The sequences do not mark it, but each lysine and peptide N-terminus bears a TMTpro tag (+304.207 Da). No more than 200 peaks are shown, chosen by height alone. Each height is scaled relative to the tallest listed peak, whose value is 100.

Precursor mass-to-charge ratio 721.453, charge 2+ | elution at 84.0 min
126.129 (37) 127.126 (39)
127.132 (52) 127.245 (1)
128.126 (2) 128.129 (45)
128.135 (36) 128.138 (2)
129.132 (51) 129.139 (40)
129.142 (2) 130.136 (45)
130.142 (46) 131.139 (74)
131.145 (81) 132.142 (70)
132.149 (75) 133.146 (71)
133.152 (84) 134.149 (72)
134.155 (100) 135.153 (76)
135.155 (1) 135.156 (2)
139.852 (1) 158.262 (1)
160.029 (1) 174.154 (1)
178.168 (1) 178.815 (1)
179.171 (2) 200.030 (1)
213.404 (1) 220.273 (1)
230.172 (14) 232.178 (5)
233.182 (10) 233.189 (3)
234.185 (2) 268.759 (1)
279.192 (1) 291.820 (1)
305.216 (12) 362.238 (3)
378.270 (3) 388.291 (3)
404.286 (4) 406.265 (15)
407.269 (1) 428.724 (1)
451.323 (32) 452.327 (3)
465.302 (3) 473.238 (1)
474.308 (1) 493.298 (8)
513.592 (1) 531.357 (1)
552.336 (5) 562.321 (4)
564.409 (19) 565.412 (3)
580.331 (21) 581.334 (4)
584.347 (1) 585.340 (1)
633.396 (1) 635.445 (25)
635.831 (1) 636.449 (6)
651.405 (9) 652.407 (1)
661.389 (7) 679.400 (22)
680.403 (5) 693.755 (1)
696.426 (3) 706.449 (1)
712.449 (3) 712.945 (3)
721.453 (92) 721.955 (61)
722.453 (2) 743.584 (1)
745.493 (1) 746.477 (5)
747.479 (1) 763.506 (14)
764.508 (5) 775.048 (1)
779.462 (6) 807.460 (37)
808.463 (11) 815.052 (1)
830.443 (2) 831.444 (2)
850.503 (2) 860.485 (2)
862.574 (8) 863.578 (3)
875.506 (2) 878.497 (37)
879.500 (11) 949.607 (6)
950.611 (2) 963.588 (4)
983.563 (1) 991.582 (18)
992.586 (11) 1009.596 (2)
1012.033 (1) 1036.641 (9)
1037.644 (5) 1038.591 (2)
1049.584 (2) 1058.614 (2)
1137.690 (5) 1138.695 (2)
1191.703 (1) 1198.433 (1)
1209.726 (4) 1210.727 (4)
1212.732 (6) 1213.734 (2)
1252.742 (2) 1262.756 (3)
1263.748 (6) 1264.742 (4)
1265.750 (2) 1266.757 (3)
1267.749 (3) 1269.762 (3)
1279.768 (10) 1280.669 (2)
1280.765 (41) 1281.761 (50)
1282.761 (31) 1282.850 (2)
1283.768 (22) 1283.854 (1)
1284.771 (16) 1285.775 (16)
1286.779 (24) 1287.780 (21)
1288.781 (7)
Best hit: TSSVQALK
Posterior probability: 99%
Competing matches: none
Formula: C51[13C]14H114N12[15N]4O19
Monoisotopic mass: 1440.8797 Da
Share of listed intensity explained: 81%
Bonds covered: 7 of 7
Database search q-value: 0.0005
From protein: Dystonin (Dst, Q91ZU6)
Location: 6690-6697
Taxon: Mus musculus
Precursor neutral mass: 1440.891 Da
Order not shown by the fragments: none
Annotated peaks: 134.155 (reporter), 721.453 (prec++), 133.152 (reporter), 131.145 (reporter), 135.153 (reporter), 132.149 (reporter), 131.139 (reporter), 134.149 (reporter), 133.146 (reporter), 132.142 (reporter), 721.955 (prec++ isotope), 127.132 (reporter), 129.132 (reporter), 130.142 (reporter), 130.136 (reporter), 128.129 (reporter), 129.139 (reporter), 127.126 (reporter), 126.129 (reporter), 807.460 (b5), 878.497 (b6), 128.135 (reporter), 451.323 (y1), 635.445 (y3), 679.400 (b4), 580.331 (b3), 564.409 (y2), 991.582 (b7), 406.265 (b1), 763.506 (y4), 305.216 (cleaved tag), 992.586 (b7 isotope), 879.500 (b6 isotope), 808.463 (b5 isotope), 651.405 (a4), 1036.641 (y7), 493.298 (b2), 862.574 (y5), 661.389 (b4-H2O), 636.449 (y3 isotope), 949.607 (y6), 779.462 (a5), 746.477 (y4-NH3), 764.508 (y4 isotope), 680.403 (b4 isotope), 1037.644 (y7 isotope), 552.336 (a3), 963.588 (a7), 562.321 (b3-H2O), 581.334 (b3 isotope), 712.449 (prec-H2O++), 565.412 (y2 isotope), 378.270 (a1), 712.945 (prec-H2O++ isotope), 863.578 (y5 isotope), 465.302 (a2), 452.327 (y1 isotope), 722.453 (prec++ 2nd isotope), 850.503 (a6), 128.126 (reporter), 950.611 (y6 isotope), 860.485 (b6-H2O), 128.138 (reporter), 129.142 (reporter), 135.156 (reporter), 747.479 (y4-NH3 isotope), 407.269 (b1 isotope), 745.493 (y4-H2O), 652.407 (a4 isotope), 135.155 (reporter)

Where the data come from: Species: Mus musculus. Conditions of this sample: run type: fraction series; material: hippocampus; fraction: 6. For digestion, trypsin was used. MS/MS on Orbitrap Exploris 480, fragmentation by HCD.